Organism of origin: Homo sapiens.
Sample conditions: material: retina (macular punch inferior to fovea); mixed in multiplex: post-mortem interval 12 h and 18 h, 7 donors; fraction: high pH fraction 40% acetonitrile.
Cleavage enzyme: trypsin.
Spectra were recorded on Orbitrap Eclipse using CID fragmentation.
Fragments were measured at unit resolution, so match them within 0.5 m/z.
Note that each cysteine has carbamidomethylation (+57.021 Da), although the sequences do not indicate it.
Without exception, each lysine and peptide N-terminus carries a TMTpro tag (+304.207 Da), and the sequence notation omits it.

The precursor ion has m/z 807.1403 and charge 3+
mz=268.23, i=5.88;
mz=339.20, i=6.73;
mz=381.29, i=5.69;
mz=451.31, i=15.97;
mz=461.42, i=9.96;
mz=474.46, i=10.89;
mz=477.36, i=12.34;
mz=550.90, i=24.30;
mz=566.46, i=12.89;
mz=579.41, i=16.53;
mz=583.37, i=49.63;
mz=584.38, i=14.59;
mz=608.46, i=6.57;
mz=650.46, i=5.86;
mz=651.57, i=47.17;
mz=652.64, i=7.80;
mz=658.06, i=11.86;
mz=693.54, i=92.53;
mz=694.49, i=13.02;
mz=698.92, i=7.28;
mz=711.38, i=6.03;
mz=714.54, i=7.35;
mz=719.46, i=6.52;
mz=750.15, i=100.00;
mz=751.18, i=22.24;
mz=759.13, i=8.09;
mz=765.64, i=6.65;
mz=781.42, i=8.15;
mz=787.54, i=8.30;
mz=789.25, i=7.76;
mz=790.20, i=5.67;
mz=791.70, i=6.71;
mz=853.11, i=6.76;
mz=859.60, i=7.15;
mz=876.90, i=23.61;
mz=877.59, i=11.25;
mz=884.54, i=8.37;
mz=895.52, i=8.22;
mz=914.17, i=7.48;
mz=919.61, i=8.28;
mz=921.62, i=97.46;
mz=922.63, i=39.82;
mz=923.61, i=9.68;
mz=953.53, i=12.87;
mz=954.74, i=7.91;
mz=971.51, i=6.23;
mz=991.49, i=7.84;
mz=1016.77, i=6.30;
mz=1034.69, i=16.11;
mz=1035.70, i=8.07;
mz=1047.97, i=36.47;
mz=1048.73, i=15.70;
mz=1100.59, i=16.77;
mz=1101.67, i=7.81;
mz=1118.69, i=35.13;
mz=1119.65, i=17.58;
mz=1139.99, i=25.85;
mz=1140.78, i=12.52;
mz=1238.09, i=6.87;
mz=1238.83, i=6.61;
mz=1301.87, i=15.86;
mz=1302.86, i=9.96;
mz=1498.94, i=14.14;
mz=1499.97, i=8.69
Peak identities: y5 583.37, y6 711.38, y8 921.62, y8++ 461.42, y9 1034.69, y12 1301.87, y12++ 651.57, b3 714.54, b5 884.54, b6 971.51, b7 1118.69, b8++ 608.46, b9++ 658.06, b10++ 693.54, b11 1498.94, b11++ 750.15, y5-NH3 566.46, b6-H2O 953.53, b7-H2O 1100.59, y5 M+1 584.38, y8 M+1 922.63, y9 M+1 1035.70, b7-H2O M+1 1101.67, b7 M+1 1119.65, y12 M+1 1302.86, b11 M+1 1499.97
Peptide: VFYVASFPVALPLQPPTLR
Posterior probability: 99%
Modified residues: only the fixed ones
Theoretical neutral mass: 2418.4000 Da
Error: -0.4 ppm
Explained intensity: 62%
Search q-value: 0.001
Neutral mass: 2418.399 Da
Residues the ladder does not order: V1-Y3, V4-A5, P12-L13, P15-R19